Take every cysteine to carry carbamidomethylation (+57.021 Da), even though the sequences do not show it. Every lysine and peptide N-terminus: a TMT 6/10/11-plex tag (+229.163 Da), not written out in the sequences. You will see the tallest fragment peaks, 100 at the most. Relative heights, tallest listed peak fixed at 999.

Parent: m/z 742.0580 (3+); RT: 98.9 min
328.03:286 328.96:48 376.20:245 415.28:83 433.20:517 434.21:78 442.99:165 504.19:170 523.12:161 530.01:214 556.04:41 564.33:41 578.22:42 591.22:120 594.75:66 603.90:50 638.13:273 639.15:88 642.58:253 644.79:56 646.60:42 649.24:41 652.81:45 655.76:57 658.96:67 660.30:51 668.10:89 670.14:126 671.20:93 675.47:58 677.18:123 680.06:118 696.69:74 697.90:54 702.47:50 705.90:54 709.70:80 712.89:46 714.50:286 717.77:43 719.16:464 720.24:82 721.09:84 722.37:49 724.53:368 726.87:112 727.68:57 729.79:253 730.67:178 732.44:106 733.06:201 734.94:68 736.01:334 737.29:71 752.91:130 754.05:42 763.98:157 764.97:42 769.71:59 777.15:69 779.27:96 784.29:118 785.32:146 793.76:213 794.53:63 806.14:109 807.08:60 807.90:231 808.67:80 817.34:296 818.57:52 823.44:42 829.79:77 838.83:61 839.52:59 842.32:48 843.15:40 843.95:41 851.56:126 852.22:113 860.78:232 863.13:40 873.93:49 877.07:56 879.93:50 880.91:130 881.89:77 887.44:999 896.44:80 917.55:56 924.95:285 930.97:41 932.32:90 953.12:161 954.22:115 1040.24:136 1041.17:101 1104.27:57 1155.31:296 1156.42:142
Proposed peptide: EMMEILQTELGESAGK (confidence 99%)
Modifications: only the fixed ones; Calculated monoisotopic mass: 2223.1533 Da; Error: -0.5 ppm; Intensity explained: 29%; Protein: GRIP and coiled-coil domain-containing protein 2 (Gcc2, Q8CHG3); Taxon: Mus musculus; Residues the ladder does not order: E1-E9
Fragment assignments: [(376.20, "y1"), (415.28, "y2-H2O"), (433.20, "y2"), (434.21, "y2 M+1"), (504.19, "y3"), (591.22, "y4"), (668.10, "b9²⁺"), (724.53, "b10²⁺"), (736.01, "precursor-H2O³⁺"), (752.91, "b11²⁺"), (817.34, "b12²⁺"), (860.78, "b13²⁺"), (887.44, "b14-H2O²⁺"), (896.44, "b14²⁺")]

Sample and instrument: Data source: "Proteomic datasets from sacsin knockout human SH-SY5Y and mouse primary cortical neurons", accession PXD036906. Derived from Mus musculus. Cleaved with trypsin. Fragmentation: CID. Low-resolution MS/MS; allow 0.5 m/z on fragment masses.